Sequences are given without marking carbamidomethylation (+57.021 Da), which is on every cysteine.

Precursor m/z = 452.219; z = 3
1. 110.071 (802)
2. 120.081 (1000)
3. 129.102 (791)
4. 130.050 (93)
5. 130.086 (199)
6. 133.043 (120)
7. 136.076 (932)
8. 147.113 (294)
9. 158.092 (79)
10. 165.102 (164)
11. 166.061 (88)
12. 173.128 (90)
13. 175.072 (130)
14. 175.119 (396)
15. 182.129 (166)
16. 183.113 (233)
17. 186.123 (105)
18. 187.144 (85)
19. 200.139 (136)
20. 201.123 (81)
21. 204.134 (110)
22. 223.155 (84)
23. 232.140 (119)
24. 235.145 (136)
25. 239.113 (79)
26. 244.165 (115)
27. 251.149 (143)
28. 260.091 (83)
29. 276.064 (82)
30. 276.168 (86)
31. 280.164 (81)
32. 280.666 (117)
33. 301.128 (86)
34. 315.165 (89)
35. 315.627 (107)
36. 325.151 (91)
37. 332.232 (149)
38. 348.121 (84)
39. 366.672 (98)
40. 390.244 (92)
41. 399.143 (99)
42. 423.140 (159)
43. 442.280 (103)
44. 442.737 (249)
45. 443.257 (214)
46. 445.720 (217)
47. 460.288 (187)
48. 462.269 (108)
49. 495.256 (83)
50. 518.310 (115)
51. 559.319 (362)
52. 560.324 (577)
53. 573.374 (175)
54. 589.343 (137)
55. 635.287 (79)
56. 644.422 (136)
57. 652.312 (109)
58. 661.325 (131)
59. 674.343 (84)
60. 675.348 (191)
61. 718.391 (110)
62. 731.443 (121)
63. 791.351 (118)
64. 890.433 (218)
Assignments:
ion	m/z
y1 +K	147.113
y3 +GK	332.232
y4 +Q	460.288
y5 +I	573.374
y7 +SA	731.443
b3 +FCD	423.140
y1-H2O	129.102
y1-NH3	130.086
y4-H2O	442.280
y4-NH3	443.257
imm(F)	120.081
imm(C(cam))	133.043
Hits: {"FCDNSSAIQGKK": "99%"}
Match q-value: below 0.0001 | Protein: Phosphoribosylformylglycinamidine synthase (Pfas, Q5SUR0) | Position in protein: 269-280 | Protein's organism: Mus musculus | Neutral mass: 1353.635 Da | Residues the ladder does not order: F1-D3, N4-S5, S6-A7, G10-K11

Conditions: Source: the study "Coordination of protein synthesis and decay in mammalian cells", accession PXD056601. Biological source: Mus musculus. The study asks how changes in global protein synthesis rates alter protein degradation and dilution rates in mammalian cells. It combines live-cell imaging and modelling with label-free proteomics of mouse fibroblasts (NIH/3T3) and mouse embryonic stem cells (CGR8) treated with cycloheximide or DMSO vehicle. Proteolytic enzyme: trypsin. The peptide ions were fragmented by HCD; the mass spectrometer was Orbitrap Exploris 480.